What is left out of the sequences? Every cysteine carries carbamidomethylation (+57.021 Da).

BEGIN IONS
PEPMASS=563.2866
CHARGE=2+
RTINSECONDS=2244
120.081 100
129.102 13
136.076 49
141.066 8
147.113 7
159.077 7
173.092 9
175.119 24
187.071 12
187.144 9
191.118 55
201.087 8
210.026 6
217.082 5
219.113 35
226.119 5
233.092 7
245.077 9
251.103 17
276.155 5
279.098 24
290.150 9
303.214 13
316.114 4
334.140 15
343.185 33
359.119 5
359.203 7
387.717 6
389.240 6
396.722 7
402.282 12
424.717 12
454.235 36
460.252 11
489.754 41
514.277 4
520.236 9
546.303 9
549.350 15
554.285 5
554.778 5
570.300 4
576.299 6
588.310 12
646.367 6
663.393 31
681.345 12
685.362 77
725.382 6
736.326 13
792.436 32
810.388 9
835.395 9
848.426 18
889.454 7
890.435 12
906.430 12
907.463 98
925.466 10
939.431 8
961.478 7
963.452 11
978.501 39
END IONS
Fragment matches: 120.081 -> Imm-F, 159.077 -> int. AD-CO, 175.119 -> y1, 187.071 -> int. AD, 191.118 -> a2, 217.082 -> int. DE-CO, 219.113 -> b2, 245.077 -> int. DE, 303.214 -> y2, 316.114 -> int. ADE, 334.140 -> b3, 359.119 -> int. DEN, 387.717 -> y6-H2O++, 396.722 -> y6++, 402.282 -> y3, 454.235 -> y7++, 489.754 -> y8++, 549.350 -> y4, 554.285 -> prec-H2O++, 554.778 -> prec-NH3++, 646.367 -> y5-NH3, 663.393 -> y5, 792.436 -> y6, 889.454 -> y7-H2O, 890.435 -> y7-NH3, 907.463 -> y7, 961.478 -> y8-NH3, 978.501 -> y8
Best candidate: FADENFVKR, probability 0.99
Monoisotopic mass: 1124.5615 Da; Explained intensity: 58%; Bonds covered: 8 of 8; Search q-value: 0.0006; Stretches of unproven order: none
Likely also present: YDYPQTPSR (2+, m/z 563.76): 279.098 -> b2, 359.203 -> y3, 460.252 -> y4, 588.310 -> y5, 685.362 -> y6, 848.426 -> y7, 963.452 -> y8

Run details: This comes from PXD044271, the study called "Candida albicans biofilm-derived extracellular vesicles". The biological material was derived from Candida albicans. Experimental condition: strain: SC5314; material: biofilm-derived extracellular vesicles; medium: RPMI 1640 with HEPES; time: 48 h biofilm growth. Cleavage enzyme: trypsin. Instrument: Q Exactive HF.